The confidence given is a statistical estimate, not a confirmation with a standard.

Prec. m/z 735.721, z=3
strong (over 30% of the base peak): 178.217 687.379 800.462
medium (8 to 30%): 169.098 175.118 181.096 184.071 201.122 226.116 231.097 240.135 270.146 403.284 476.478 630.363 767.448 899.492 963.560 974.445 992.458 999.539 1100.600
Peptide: DKAFTDLNSINSVLGGGILDR 0.90
Modifications: none | Calculated mass: 2204.1437 Da | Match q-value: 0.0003 | From protein: Prominin-1 (PROM1, O43490) | Protein's organism: Homo sapiens
Peak annotations:
687.379,y7+
800.462,y8+
1100.600,y11+
992.458,b9+
175.118,y1+
630.363,y6+
974.445,b9-H2O+
226.116,b2-H2O+
201.122,int SI

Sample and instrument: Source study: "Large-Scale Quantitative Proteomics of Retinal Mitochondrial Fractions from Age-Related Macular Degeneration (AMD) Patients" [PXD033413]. Sampled organism(s): Homo sapiens. Conditions of this sample: material: retinal pigment epithelium, organelle-enriched fraction; clinical group: no AMD (Minnesota Grading System stage 1). Proteins were cut into peptides with trypsin. Mass spectrometer used: Orbitrap Fusion Lumos.